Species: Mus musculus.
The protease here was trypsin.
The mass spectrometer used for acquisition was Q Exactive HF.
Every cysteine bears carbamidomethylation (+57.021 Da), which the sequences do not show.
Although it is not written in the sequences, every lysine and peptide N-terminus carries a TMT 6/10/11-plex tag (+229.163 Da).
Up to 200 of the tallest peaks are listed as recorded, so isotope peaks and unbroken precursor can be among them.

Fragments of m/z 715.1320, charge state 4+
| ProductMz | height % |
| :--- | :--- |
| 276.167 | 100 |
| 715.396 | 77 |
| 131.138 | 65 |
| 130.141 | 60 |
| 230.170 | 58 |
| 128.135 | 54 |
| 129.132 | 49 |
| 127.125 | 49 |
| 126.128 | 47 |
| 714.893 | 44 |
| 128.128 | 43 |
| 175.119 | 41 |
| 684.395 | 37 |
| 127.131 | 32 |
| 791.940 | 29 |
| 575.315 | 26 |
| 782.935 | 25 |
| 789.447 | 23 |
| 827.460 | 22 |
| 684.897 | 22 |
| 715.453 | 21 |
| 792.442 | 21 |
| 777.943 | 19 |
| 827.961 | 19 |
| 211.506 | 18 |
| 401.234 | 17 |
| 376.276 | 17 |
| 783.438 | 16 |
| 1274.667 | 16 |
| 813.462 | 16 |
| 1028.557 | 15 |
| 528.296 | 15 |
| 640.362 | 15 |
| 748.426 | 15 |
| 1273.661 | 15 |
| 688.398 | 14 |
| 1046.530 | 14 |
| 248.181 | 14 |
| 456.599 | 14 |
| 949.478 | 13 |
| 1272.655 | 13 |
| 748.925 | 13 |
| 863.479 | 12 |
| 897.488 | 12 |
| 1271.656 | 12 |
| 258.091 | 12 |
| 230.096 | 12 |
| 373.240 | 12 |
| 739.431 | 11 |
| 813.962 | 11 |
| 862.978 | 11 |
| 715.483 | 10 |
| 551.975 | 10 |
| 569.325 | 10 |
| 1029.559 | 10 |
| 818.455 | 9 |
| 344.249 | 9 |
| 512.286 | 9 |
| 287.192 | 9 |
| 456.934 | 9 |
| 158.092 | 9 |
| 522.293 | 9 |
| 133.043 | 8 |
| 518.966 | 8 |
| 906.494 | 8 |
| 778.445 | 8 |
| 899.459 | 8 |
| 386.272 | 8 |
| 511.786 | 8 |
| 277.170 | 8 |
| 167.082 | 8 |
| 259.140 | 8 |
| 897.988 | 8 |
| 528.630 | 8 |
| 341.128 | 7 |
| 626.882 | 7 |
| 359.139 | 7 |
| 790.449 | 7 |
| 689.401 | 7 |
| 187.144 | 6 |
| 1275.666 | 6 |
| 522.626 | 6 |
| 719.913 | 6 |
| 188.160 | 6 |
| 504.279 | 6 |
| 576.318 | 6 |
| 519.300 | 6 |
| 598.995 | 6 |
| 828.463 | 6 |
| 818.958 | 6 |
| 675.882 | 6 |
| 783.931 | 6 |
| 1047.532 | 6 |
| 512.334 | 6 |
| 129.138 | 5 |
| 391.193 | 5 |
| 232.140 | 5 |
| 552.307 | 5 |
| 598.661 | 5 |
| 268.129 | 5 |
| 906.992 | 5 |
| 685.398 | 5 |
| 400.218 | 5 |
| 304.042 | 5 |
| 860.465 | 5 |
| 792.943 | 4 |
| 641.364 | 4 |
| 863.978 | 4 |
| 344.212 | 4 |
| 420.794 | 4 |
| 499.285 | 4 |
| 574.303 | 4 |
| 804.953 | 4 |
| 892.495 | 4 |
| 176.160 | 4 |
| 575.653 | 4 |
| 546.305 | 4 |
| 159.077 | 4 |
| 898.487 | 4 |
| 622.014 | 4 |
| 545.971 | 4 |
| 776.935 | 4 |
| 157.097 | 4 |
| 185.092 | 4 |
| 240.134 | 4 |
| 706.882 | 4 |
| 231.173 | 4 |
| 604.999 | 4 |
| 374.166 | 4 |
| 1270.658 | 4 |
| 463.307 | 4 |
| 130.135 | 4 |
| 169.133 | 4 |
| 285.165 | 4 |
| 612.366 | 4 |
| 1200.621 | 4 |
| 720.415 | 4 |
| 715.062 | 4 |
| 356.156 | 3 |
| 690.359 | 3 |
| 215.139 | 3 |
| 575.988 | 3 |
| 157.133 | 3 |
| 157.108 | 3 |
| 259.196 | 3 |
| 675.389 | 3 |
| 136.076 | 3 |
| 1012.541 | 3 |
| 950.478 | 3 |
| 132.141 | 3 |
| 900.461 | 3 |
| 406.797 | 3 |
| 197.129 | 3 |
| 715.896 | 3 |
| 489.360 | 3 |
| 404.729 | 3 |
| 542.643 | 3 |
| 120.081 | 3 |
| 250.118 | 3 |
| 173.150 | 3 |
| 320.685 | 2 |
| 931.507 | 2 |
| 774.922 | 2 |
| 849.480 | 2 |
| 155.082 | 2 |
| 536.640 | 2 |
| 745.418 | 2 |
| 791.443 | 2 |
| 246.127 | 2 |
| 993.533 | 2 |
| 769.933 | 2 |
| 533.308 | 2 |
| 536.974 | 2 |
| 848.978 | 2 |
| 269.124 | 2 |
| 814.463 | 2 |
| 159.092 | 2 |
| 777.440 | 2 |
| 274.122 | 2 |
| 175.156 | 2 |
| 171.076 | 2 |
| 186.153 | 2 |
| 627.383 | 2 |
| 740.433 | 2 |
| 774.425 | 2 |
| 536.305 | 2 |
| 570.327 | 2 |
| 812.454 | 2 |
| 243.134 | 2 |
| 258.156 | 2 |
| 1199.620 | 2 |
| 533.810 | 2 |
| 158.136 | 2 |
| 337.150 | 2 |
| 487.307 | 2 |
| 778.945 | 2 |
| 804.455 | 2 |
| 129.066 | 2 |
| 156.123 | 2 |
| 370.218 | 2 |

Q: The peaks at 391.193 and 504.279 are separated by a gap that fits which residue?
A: Here the gap is 113.086, a match for leucine or isoleucine (L/I) with its residue mass of 113.084.

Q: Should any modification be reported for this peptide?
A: No, none to report.

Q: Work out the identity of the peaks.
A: 126.128 = tag reporter | 127.125 = tag reporter | 127.131 = tag reporter | 128.128 = tag reporter | 128.135 = tag reporter | 129.066 = int AG | 129.132 = tag reporter | 129.138 = tag reporter | 130.135 = tag reporter | 130.141 = tag reporter | 131.138 = tag reporter | 132.141 = tag reporter 13C | 133.043 = C(cam) immonium | 157.097 = int SP-CO | 157.108 = y1-H2O | 158.092 = y1-NH3 | 159.077 = int SA | 159.092 = W immonium | 167.082 = int SP-H2O | 175.119 = y1 | 185.092 = int SP | 187.144 = int TI-CO | 197.129 = int TI-H2O | 215.139 = int TI | 230.096 = int PC-CO | 230.170 = whole tag | 231.173 = whole tag 13C | 258.091 = int PC | 258.156 = y2-H2O | 259.140 = y2-NH3 | 276.167 = y2 | 277.170 = y2 13C | 341.128 = int PCT-H2O | 359.139 = int PCT | 374.166 = y3-NH3 | 386.272 = b1 | 391.193 = y3 | 420.794 = b3++ | 456.599 = b7+++ | 456.934 = b7+++ 13C | 499.285 = b9+++ | 504.279 = y4 | 528.296 = b10+++ | 528.630 = b10+++ 13C | 551.975 = b11+++ | 552.307 = b11+++ 13C | 575.315 = y5 | 576.318 = y5 13C | 626.882 = b6++ | 627.383 = b6++ 13C | 675.389 = b7-H2O++ | 675.882 = b7-NH3++ | 684.395 = b7++ | 684.897 = b7++ 13C | 685.398 = b7++ 13C2 | 688.398 = y6 | 689.401 = y6 13C | 690.359 = b15+++ | 719.913 = b8++ | 720.415 = b8++ 13C | 748.426 = b9++ | 748.925 = b9++ 13C | 782.935 = b10-H2O++ | 783.438 = b10-H2O++ 13C | 789.447 = y7 | 790.449 = y7 13C | 791.940 = b10++ | 792.442 = b10++ 13C | 792.943 = b10++ 13C2 | 818.455 = b11-H2O++ | 818.958 = b11-H2O++ 13C | 827.460 = b11++ | 827.961 = b11++ 13C | 828.463 = b11++ 13C2 | 862.978 = b12++ | 863.479 = b12++ 13C | 863.978 = b12++ 13C2 | 897.488 = b13-H2O++ | 897.988 = b13-H2O++ 13C | 898.487 = b13-H2O++ 13C2 | 906.494 = b13++ | 906.992 = b13++ 13C | 949.478 = y8 | 950.478 = y8 13C | 1046.530 = y9 | 1047.532 = y9 13C

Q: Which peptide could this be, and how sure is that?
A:
1) RPKPWEDAGSAASPCTIALDTR	confident
Further peaks fit a co-eluting peptide: GNPAAVCLLER/2 at m/z 714.90, with 401.234 = b2 | 569.325 = b4 | 640.362 = b5 | 739.431 = b6 | 860.465 = y7 | 899.459 = b7 | 931.507 = y8 | 1012.541 = b8 | 1028.557 = y9